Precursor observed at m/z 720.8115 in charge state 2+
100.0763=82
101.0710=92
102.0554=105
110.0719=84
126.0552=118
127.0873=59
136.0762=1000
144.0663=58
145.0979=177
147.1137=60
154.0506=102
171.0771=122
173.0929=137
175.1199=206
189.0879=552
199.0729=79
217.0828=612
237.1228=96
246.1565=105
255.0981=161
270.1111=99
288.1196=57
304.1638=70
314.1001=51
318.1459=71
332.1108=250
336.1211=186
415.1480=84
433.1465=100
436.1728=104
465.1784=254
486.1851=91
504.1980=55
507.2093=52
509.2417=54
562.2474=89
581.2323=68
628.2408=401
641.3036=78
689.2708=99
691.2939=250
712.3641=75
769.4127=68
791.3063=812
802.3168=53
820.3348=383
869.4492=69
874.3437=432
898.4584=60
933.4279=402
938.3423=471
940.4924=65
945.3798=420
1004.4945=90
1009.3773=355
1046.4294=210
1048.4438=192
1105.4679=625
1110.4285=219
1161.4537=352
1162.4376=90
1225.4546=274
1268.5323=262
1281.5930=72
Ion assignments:
175.1199	y1 +R
304.1638	y2 +E
562.2474	y4 +EE
691.2939	y5 +E
820.3348	y6 +E
933.4279	y7 +L
1048.4438	y8 +D
1105.4679	y9 +G
1268.5323	y10 +Y
173.0929	b2 +AT
802.3168	y6-H2O
318.1459	b3-H2O
145.0979	a2
336.1211	int(YGD)
102.0554	E immonium
136.0762	Y immonium
Best match: ATYGDLEEEEER
Estimated confidence: 99%
Mass error: +2.2 ppm
Share of listed intensity explained: 33%
Bond coverage: 9 of 11
From protein: DSC E3 ubiquitin ligase complex subunit 3 (DSC3, Q12015)
Protein positions: 177-188
Protein's organism: Saccharomyces cerevisiae

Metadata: Sample species: Saccharomyces cerevisiae. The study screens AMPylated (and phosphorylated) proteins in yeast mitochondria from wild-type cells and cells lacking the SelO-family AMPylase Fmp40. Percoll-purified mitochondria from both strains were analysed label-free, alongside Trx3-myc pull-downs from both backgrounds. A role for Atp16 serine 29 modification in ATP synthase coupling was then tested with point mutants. Digestion enzyme: trypsin.